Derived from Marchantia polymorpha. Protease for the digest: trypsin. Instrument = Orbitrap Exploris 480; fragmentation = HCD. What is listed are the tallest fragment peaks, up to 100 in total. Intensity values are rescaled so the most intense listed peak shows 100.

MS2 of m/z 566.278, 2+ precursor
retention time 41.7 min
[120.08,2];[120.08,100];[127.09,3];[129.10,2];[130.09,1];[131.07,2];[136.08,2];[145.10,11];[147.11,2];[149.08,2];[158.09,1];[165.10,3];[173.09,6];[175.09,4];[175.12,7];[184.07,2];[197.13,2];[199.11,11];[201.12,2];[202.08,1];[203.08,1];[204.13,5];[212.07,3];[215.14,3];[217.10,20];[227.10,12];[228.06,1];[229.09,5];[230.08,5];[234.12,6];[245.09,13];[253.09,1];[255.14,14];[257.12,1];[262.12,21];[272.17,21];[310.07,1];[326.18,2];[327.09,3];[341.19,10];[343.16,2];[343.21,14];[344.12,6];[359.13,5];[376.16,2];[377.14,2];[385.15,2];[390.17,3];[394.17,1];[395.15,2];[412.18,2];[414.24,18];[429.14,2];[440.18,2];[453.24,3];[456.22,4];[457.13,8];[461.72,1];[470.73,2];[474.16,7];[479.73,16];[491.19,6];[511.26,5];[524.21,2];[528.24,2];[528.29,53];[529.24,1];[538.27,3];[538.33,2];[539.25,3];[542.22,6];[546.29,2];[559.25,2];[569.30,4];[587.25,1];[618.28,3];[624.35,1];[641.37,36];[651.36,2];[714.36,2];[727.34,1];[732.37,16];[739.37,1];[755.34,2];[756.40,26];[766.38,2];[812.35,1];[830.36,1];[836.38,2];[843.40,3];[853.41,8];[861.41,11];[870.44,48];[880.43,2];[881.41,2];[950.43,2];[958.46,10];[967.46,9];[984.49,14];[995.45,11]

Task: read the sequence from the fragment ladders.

Precursor m/z 566.278 at 2+ works out to 1130.541 Da neutral mass.

For the y series, read from the C-terminus and start from water plus a proton (19.018):
y1 175.12: +156.10 = R
y2 272.17: +97.05 = P
y3 343.21: +71.04 = A
y4 414.24: +71.03 = A
y5 528.29: +114.05 = N
y6 641.37: +113.08 = L/I
y7 756.40: +115.03 = D
y8 870.44: +114.04 = N
y9 984.49: +114.05 = N
Remainder from the last y ion to MH+: 147.06 = F

The b-ion series, read from the N-terminus, with a start of 1.007 (one proton):
b2 262.12: +261.11 = a mass that would fit F + N
b3 376.16: +114.04 = N
b4 491.19: +115.03 = D

The peptide that matches is FNNDINAAPR, with a calculated mass of 1130.547 Da. The masses do not tell L from I, so that choice is not read from the ladders.

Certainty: 99%
Peak identities: 120.08 F immonium | 158.09 y1-NH3 | 175.12 y1 | 202.08 internal ND-CO | 229.09 internal NN | 230.08 internal ND | 234.12 a2 | 245.09 b2-NH3 | 255.14 y2-NH3 | 257.12 internal NAA | 262.12 b2 | 272.17 y2 | 326.18 y3-NH3 | 343.16 internal NDI | 343.21 y3 | 344.12 internal NND | 359.13 b3-NH3 | 376.16 b3 | 414.24 y4 | 474.16 b4-NH3 | 491.19 b4 | 511.26 y5-NH3 | 528.29 y5 | 587.25 b5-NH3 | 624.35 y6-NH3 | 641.37 y6 | 739.37 y7-NH3 | 756.40 y7 | 853.41 y8-NH3 | 870.44 y8 | 967.46 y9-NH3 | 984.49 y9